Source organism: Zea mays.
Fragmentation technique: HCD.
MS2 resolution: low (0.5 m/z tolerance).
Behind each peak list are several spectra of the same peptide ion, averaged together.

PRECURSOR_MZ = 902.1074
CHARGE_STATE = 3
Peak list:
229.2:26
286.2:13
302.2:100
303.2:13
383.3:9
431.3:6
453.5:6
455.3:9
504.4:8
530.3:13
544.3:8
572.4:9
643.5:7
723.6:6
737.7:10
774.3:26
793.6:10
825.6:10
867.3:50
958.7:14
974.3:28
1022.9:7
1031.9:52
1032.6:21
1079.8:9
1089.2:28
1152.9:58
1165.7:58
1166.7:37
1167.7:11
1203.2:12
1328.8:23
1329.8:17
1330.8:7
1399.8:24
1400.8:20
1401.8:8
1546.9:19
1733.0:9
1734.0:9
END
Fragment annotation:
* 302.2 = b3
* 383.3 = b4-18
* 504.4 = y4
* 530.3 = b5
* 643.5 = b6
* 774.3 = y13^2
* 825.6 = y7
* 867.3 = y14^2
* 974.3 = y16^2
* 1031.9 = y17^2
* 1152.9 = y19^2
* 1165.7 = y10
* 1328.8 = y11
* 1329.8 = y11 isotope
* 1399.8 = y12
* 1400.8 = y12 isotope
* 1546.9 = y13
* 1733.0 = y14
* 1734.0 = y14 isotope
Proposed sequence: DGEVELDDVWFAYPSRPSHMILK (99%)
Bonds covered: 12 of 22